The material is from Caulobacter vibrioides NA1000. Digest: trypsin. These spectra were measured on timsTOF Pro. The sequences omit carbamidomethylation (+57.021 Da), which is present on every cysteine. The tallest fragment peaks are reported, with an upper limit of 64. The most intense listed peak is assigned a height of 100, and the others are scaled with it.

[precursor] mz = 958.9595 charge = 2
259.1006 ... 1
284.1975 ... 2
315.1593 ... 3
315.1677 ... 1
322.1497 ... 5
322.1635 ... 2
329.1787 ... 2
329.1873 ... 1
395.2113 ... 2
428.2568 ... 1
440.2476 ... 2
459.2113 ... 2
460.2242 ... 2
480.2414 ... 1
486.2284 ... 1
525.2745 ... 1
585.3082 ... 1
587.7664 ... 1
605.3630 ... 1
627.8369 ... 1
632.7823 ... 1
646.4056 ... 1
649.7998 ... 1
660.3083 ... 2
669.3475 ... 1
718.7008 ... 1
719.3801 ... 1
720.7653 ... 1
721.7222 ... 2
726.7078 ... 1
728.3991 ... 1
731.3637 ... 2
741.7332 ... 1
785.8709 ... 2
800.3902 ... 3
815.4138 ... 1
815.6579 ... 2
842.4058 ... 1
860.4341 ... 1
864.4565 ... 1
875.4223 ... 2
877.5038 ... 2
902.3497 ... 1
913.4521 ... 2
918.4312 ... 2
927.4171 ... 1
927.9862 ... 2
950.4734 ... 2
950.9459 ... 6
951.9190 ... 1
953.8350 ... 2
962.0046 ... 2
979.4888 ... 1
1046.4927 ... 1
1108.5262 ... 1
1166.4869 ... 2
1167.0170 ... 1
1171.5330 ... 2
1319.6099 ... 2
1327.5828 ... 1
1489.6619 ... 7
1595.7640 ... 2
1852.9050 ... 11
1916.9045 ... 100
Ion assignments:
322.15,y2
459.21,y3
669.35,y5
800.39,y6
1171.53,y10
1489.66,y13
315.17,b4
875.42,b9
1595.76,b16
395.21,y3-CH4SO
1916.90,prec
Sequence: SGVAINGFEGGQMPLHM[+15.9949]R
Certainty: probable, 90%
Alternative assignments: none
Monoisotopic mass: 1915.9033 Da; Error: +0.6 ppm; Intensity explained: 58%; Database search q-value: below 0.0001; Species: Caulobacter vibrioides; Precursor neutral mass: 1915.904 Da